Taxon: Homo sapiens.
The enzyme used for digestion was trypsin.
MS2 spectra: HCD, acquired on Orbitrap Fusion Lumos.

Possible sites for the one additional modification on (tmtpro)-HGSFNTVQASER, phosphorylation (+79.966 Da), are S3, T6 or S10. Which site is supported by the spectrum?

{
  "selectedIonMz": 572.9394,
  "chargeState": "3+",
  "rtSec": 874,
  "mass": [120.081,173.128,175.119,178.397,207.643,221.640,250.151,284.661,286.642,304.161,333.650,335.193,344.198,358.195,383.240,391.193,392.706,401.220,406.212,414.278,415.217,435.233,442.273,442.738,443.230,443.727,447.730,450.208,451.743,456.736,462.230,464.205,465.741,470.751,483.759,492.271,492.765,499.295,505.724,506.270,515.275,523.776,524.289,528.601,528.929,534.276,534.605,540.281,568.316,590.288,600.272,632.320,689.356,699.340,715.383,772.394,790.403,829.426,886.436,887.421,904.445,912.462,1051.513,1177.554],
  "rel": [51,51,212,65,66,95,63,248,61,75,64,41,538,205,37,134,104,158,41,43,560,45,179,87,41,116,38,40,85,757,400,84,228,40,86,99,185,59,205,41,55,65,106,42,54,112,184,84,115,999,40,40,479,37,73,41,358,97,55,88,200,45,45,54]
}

With the modification at S3, the peptide reads (tmtpro)-HGS(ph)FNTVQASER. Modification at S3 explains b5^2 at 464.205, y7 at 790.403 and y8 at 904.445; modification at T6 does not. The evidence from y4 at 462.230, y5 at 590.288 and y6 at 689.356 fits S3 and not S10.

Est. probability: 99%
Marked peaks:
mz,ion
175.119,y1
304.161,y2
391.193,y3
462.230,y4
590.288,y5
689.356,y6
790.403,y7
904.445,y8
1051.513,y9
442.273,b1
221.640,b1^2
499.295,b2
250.151,b2^2
333.650,b3^2
464.205,b5^2
286.642,y5-H2O^2
772.394,y7-H2O
886.436,y8-H2O
887.421,y8-NH3
1177.554,y11-H3PO4
568.316,b3-H3PO4
284.661,b3-H3PO4^2
715.383,b4-H3PO4
358.195,b4-H3PO4^2
829.426,b5-H3PO4
415.217,b5-H3PO4^2
465.741,b6-H3PO4^2
505.724,b6-H2O^2
515.275,b7-H3PO4^2
414.278,a1
540.281,prec-H3PO4^3
120.081,immonium F